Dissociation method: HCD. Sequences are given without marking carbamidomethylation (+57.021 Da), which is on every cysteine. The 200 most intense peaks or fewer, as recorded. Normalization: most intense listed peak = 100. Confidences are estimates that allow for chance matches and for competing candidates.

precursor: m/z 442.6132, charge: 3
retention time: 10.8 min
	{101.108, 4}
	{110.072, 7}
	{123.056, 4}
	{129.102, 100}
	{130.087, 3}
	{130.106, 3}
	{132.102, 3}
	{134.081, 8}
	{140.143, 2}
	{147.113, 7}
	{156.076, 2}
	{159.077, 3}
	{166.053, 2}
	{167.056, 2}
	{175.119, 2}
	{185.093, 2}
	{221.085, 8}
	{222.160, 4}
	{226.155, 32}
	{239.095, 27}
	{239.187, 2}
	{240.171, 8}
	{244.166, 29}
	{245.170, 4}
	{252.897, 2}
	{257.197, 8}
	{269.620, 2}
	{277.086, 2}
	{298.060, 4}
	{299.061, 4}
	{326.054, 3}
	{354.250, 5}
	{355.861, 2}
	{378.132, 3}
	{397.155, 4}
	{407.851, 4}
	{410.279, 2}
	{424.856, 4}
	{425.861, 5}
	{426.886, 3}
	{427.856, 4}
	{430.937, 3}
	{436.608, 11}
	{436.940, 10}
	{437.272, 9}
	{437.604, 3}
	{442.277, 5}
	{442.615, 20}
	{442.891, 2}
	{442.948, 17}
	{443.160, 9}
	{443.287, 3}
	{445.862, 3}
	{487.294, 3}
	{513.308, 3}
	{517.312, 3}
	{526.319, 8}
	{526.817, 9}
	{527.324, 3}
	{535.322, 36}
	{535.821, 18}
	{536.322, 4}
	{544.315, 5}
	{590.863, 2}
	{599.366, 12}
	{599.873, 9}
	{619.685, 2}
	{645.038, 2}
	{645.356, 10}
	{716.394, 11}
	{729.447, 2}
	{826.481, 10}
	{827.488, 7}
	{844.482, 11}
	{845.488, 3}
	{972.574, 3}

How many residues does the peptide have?
Its length is 13 residues.

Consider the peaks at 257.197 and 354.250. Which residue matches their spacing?
For a gap of 97.053, the match is proline (P), with residue mass 97.053.

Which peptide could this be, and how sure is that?
KKPKKATGAATPK
Chance of being right: 99%

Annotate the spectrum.
m/z 129.102: b(2)^2
m/z 535.322: y(11)^2
m/z 226.155: y(2)-H2O
m/z 244.166: y(2)
m/z 442.615: prec^3
m/z 535.821: y(11)^2 13C
m/z 442.948: prec^3 13C
m/z 599.366: y(12)^2
m/z 436.608: prec-H2O^3
m/z 716.394: y(8)
m/z 844.482: y(9)
m/z 826.481: y(9)-H2O
m/z 645.356: y(7)
m/z 436.940: prec-H2O^3 13C
m/z 437.272: prec-H2O^3 13C2
m/z 526.817: y(11)-H2O^2 13C
m/z 599.873: y(12)^2 13C
m/z 257.197: b(2)
m/z 526.319: y(11)-H2O^2
m/z 240.171: b(2)-NH3
m/z 147.113: y(1)
m/z 827.488: y(9)-H2O 13C
m/z 354.250: b(3)
m/z 544.315: y(6)
m/z 536.322: y(11)^2 13C2
m/z 101.108: a(1)
m/z 245.170: y(2) 13C
m/z 527.324: y(11)-H2O^2 13C2
m/z 130.087: y(1)-NH3
m/z 437.604: prec-H2O^3 13C3
m/z 845.488: y(9) 13C
m/z 443.287: prec^3 13C2
m/z 972.574: y(10)
m/z 159.077: internal-TG
m/z 239.187: b(2)-H2O

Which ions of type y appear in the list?
y1, y2, y6, y7, y8, y9, y10, y11 and y12.

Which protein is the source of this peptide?
Histone H1.4 (H1-4, P10412), residues 136 to 148.